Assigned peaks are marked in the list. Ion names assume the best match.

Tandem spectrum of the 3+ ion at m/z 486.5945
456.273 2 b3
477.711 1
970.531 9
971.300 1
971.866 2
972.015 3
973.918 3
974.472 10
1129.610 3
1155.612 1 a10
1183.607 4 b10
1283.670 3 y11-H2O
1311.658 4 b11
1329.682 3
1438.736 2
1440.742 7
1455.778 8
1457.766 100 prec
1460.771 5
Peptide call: RLWPSGDRSQQK
Match probability: 90%
PTMs: none
Elemental formula: C62H100N22O19
Calculated mass: 1456.7535 Da
Precursor error: +5.6 ppm
Share of listed intensity explained: 66%
Backbone bonds with an ion: 3 of 11
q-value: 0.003
Source protein: Bifunctional phosphoribosylaminoimidazole carboxylase/phosphoribosylaminoimidazole succinocarboxamide synthetase (PAICS, P22234)
Residues: 215-226
Order not fixed by the main ion series: R1-W3, P4-Q10

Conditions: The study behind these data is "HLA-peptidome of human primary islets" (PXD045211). The sample comes from Homo sapiens. Islets lysed by bead beating in IGEPAL buffer; HLA-I complexes immunoprecipitated with W6/32 beads, peptides acid-eluted, 5 kDa filtered, C18 cleaned; nanoElute Aurora C18 60 min gradient on timsTOF SCP, DDA-PASEF. Conditions of this sample: material: pancreatic islets; clinical group: non-diabetic donor; treatment: none (untreated); extract: HLA class I-bound peptides (W6/32 immunoprecipitation). Sample preparation did not include digestion with a protease. MS/MS acquired on timsTOF SCP.